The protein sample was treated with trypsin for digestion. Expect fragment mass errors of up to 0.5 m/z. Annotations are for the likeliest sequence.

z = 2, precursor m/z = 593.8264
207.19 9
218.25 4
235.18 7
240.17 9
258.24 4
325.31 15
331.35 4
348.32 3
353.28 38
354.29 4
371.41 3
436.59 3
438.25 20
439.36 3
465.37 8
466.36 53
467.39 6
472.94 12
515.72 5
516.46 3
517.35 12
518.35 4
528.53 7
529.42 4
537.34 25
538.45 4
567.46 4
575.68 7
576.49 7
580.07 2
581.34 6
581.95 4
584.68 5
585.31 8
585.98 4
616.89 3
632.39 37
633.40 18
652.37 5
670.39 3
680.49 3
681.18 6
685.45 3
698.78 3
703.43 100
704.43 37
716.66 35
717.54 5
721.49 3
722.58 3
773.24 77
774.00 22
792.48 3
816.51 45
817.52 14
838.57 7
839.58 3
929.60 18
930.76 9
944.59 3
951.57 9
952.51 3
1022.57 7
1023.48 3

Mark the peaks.
- 703.43: y6
- 466.36: b4-H2O
- 816.51: y7
- 353.28: b3-H2O
- 632.39: y5
- 704.43: y6 13C
- 537.34: b5-H2O
- 929.60: y8
- 633.40: y5 13C
- 817.52: y7 13C
- 517.35: y4
- 240.17: b2-H2O
- 930.76: y8 13C
- 951.57: b8-H2O
- 465.37: y8²⁺
- 1022.57: b9-H2O
- 652.37: b6-H2O
- 218.25: y2
- 258.24: b2
- 331.35: y3
- 518.35: y4 13C
- 670.39: b6
- 685.45: y6-H2O

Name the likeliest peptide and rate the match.
EQIIADWLAK (99%)

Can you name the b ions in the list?
b2 and b6.

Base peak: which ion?
The peak at m/z 703.43 belongs to y6, i.e. the last 6 residues (ADWLAK), charge 1+.

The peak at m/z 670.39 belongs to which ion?
The m/z 670.39 peak is b6, meaning the first 6 residues (EQIIAD), charge 1+.